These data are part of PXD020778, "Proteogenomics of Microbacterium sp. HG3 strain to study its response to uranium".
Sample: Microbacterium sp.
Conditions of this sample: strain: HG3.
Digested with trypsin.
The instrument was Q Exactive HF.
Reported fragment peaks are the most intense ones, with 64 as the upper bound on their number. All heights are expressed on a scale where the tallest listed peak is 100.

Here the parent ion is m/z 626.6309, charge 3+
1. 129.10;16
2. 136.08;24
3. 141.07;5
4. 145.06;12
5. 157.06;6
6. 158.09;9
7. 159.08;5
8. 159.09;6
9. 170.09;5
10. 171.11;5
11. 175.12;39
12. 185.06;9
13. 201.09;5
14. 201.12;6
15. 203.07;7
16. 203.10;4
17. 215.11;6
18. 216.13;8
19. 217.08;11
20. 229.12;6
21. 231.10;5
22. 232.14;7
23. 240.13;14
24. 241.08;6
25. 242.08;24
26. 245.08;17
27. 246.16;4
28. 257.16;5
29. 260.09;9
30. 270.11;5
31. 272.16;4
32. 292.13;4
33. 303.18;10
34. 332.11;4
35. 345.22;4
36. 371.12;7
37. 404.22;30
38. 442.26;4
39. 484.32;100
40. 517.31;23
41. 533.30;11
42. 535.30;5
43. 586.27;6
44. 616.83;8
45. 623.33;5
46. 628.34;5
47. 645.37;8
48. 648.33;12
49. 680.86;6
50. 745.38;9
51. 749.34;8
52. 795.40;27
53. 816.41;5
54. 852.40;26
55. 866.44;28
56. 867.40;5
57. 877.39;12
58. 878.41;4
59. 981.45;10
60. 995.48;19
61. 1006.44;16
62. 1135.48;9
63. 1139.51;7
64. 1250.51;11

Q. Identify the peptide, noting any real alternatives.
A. GSDEEQYWAGRDPIVR [confident]

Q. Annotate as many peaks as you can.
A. 484.32 = y(4) | 175.12 = y(1) | 242.08 = b(3)-H2O | 136.08 = imm Y | 245.08 = DE internal | 145.06 = b(2) | 217.08 = DE-CO internal | 260.09 = b(3) | 745.38 = y(12)++ | 158.09 = y(1)-NH3 | 185.06 = SD-H2O internal | 616.83 = y(10)++ | 371.12 = b(4)-H2O | 203.07 = SD internal | 680.86 = y(11)++ | 159.09 = imm W | 257.16 = y(2)-NH3 | 535.30 = y(9)++ | 442.26 = y(8)++ | 292.13 = QY internal | 332.11 = SDE internal

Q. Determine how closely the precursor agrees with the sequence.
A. Calc. m/z 626.6307, error +0.3 ppm.

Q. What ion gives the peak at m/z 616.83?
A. The identity of the m/z 616.83 peak is y(10)++: the last 10 residues (YWAGRDPIVR), charge 2+.